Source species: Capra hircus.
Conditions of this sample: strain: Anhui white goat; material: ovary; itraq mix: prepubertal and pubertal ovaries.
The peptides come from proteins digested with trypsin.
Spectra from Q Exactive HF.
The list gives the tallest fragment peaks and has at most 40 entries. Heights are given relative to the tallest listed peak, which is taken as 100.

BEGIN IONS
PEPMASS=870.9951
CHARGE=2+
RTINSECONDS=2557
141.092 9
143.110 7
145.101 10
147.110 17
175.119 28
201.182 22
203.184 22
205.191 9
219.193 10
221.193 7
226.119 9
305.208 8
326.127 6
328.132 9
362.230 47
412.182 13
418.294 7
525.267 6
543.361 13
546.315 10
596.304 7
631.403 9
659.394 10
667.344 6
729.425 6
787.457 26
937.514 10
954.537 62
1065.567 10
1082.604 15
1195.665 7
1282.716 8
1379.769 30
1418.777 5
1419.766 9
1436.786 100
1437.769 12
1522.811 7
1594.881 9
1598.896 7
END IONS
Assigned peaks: {"b12-NH3": 1436.786, "y9": 954.537, "b1": 362.230, "y13": 1379.769, "y1": 175.119, "b5": 787.457, "y10": 1082.604, "y5": 543.361, "int(PQGE)": 412.182, "y10-NH3": 1065.567, "y9-NH3": 937.514, "b3": 546.315, "b4": 659.394, "a4": 631.403, "int(QP)": 226.119, "y12": 1282.716, "y11": 1195.665, "int(PQGELA)": 596.304, "int(PQGEL)": 525.267, "y7": 729.425}
Candidate: (itraq8)-GPSLQPQGELAALR
Confidence in the match: near certain, 99%
Calculated mass: 1739.9837 Da
Matched intensity: 68%
Bond coverage: 8 of 13
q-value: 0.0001
Source protein: Uncharacterized protein (A0A452DQ78)
Position in protein: 591-604
Protein's organism: Capra hircus
Measured neutral mass: 1739.976 Da